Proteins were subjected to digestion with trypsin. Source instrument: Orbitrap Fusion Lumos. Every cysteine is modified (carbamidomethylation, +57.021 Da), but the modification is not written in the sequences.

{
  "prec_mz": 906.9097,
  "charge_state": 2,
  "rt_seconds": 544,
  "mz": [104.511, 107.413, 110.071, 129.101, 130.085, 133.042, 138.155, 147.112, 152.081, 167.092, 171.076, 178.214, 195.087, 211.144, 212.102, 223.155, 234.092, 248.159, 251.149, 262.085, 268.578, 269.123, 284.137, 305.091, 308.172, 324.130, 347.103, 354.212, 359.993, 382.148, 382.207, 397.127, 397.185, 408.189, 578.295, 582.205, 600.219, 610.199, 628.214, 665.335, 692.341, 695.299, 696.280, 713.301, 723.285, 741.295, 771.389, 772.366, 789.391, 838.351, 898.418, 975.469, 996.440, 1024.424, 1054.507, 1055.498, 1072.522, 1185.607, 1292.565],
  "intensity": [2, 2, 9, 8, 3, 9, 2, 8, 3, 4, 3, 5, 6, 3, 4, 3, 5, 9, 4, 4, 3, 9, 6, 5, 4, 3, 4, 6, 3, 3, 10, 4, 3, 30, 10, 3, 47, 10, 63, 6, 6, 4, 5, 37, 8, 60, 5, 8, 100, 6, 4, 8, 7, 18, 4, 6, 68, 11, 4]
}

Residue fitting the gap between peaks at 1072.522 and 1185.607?
The gap amounts to 113.085; the matching residue is leucine or isoleucine (L/I) at residue mass 113.084.

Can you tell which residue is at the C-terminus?
The residue is lysine (K).

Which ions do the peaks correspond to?
immonium H 110.071, y1-H2O 129.101, y1-NH3 130.085, immonium C(cam) 133.042, y1 147.112, int(GH-CO) 167.092, int(GH) 195.087, int(LP) 211.144, int(PN) 212.102, int(HL-CO) 223.155, int(CT-CO) 234.092, y2 248.159, int(HL) 251.149, int(CT) 262.085, int(PNG) 269.123, int(PW) 284.137, b3 305.091, int(GHL) 308.172, int(EGH) 324.130, int(GCE) 347.103, int(PNGI) 382.207, y3 408.189, y5 578.295, a6 600.219, b6-H2O 610.199, b6 628.214, int(PWPNGI) 665.335, y6 692.341, a7 713.301, b7-H2O 723.285, b7 741.295, y7-H2O 771.389, y7-NH3 772.366, y7 789.391, b8 838.351, y8 975.469, a9 996.440, b9 1024.424, y9-H2O 1054.507, y9-NH3 1055.498, y9 1072.522, y10 1185.607

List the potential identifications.
SGCEGHLPWPNGICTK
How sure: almost certain

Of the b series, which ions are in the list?
b3, b6, b7, b8 and b9.

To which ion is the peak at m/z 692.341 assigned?
The ion y6 gives the peak at m/z 692.341; it corresponds to the last 6 residues (NGICTK), charge 1+.

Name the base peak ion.
mz=789.391; ion=y7; description=the last 7 residues (PNGICTK), charge 1+